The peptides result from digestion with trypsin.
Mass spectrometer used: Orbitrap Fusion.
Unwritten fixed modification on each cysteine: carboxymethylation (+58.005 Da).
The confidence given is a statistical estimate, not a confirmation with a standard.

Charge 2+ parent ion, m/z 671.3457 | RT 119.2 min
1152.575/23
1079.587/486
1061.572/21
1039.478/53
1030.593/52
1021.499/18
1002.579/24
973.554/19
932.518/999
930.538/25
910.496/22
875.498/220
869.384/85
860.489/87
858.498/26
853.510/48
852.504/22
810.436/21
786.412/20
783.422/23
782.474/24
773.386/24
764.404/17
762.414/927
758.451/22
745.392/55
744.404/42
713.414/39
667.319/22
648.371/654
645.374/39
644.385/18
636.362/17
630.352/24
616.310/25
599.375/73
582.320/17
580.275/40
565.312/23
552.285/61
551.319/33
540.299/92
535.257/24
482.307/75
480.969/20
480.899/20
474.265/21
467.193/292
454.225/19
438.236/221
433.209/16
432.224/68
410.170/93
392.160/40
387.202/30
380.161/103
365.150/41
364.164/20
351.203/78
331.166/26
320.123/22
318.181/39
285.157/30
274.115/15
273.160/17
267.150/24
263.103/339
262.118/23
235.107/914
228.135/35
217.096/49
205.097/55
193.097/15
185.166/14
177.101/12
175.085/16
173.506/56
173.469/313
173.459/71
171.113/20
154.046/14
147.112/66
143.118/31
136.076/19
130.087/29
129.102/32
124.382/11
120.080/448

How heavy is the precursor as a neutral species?
Taking the proton mass 1.00728 off the m/z and then multiplying by 2 gives 1340.677 Da.

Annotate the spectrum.
147.112 y_1+, 351.203 y_3+, 438.236 y_4+, 551.319 y_5+, 648.371 y_6+, 762.414 y_7+, 875.498 y_8+, 932.518 y_9+, 1079.587 y_10+, 540.299 y_10++, 263.103 b_2+, 410.170 b_3+, 467.193 b_4+, 580.275 b_5+, 129.102 y_1-H2O+, 130.087 y_1-NH3+, 744.404 y_7-H2O+, 745.392 y_7-NH3+, 1061.572 y_10-H2O+, 392.160 b_3-H2O+, 235.107 a_2+, 552.285 a_5+, 143.118 internal GI-CO, 171.113 internal GI, 177.101 internal FG-CO, 205.097 internal FG, 228.135 internal IN, 285.157 internal GIN, 318.181 internal FGI, 432.224 internal FGIN, 120.080 immonium F

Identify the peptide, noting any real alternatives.
- DFFGINPISGFK | 0.99

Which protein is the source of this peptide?
Sarcalumenin (SRL, F1RK48), residues 734 to 745; it is shared, with other genes numbering 1.

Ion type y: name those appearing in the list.
y1, y3, y4, y5, y6, y7, y8, y9 and y10.